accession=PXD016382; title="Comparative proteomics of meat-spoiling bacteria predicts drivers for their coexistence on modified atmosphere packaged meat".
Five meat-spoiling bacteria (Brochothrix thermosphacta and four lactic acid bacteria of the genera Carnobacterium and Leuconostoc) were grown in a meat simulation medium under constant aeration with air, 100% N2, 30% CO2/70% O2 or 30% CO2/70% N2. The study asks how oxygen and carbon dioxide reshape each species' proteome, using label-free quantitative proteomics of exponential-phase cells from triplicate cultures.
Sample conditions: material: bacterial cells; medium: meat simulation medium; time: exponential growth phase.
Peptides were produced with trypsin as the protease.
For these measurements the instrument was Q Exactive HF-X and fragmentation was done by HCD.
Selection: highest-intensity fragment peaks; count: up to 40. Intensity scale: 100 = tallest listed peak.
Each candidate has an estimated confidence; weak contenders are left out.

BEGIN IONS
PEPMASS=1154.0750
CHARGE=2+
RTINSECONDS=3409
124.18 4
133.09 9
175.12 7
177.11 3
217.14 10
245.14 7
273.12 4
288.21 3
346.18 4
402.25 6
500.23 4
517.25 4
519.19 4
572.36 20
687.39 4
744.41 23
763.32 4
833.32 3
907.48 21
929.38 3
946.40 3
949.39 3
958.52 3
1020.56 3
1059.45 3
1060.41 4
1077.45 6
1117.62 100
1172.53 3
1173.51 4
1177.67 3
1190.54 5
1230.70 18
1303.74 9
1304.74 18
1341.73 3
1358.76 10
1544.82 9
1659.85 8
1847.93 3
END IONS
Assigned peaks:
175.12 → y1 +R
288.21 → y2 +I
402.25 → y3 +N
572.36 → y5 +GL
687.39 → y6 +D
744.41 → y7 +G
907.48 → y8 +Y
1020.56 → y9 +I
1117.62 → y10 +P
1230.70 → y11 +L
1358.76 → y12 +Q
1544.82 → y14 +GE
1659.85 → y15 +D
1847.93 → y17 +GM
245.14 → b2 +MI
346.18 → b3 +T
517.25 → b5 +NG
763.32 → b7 +MD
949.39 → b9 +GE
1077.45 → b10 +Q
1190.54 → b11 +L
1341.73 → y12-NH3
500.23 → b5-NH3
1059.45 → b10-H2O
1172.53 → b11-H2O
1173.51 → b11-NH3
217.14 → a2
273.12 → internal TNG
Proposed peptides:
#1 MITNGMDGEQLPIYGDGLNIR (confidence 99%)
PTMs: none
Chemical formula: C98H159N27O33S2
Theoretical neutral mass: 2306.1035 Da
Precursor mass error: +13.8 ppm
Source protein: dTDP-glucose 4,6-dehydratase (rfbB, A0A4R9CNZ2)
Taxon: Carnobacterium divergens
Cleavage: one end was not made by the enzyme
Order not fixed by the main ion series: M1-I2, G8-E9, G17-L18